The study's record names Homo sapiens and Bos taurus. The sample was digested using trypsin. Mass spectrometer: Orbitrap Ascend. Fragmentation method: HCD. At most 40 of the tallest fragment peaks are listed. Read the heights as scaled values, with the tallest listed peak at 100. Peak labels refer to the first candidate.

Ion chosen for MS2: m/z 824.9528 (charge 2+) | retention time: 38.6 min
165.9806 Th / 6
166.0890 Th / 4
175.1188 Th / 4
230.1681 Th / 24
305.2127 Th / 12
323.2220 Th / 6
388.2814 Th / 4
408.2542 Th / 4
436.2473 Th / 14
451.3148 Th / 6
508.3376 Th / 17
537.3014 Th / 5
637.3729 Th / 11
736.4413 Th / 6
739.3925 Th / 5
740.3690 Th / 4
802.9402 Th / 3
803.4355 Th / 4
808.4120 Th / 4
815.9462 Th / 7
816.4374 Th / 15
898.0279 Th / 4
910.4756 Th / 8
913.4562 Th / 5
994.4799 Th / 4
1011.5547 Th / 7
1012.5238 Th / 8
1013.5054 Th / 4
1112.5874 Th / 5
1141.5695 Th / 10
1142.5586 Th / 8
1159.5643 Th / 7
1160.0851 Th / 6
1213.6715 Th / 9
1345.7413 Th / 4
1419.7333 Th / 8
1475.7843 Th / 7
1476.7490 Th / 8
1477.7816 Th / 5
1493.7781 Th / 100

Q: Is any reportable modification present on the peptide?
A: Yes, modified as follows: a TMTpro tag on the N-terminus and a TMTpro tag on K10.

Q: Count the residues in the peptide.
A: It has 10 residues.

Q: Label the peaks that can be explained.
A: [(451.31, "y1"), (508.34, "y2"), (637.37, "y3"), (736.44, "y4"), (1011.55, "y7"), (1112.59, "y8"), (1213.67, "y9"), (436.25, "b1"), (537.30, "b2"), (739.39, "b4"), (913.46, "b6"), (1012.52, "b7"), (1141.57, "b8"), (808.41, "b5-H2O"), (408.25, "a1"), (815.95, "prec-H2O++"), (816.44, "prec-NH3++"), (305.21, "tag ion")]

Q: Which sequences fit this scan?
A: [+304.2071]-MTTTSSVEGK[+304.2071]
Match confidence: 0.99
Not ruled out: none in contention

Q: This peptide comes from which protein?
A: Dihydrofolate reductase (DHFR, P00374, Homo sapiens), residues 38 to 47; the same sequence is also encoded elsewhere (other genes: 1).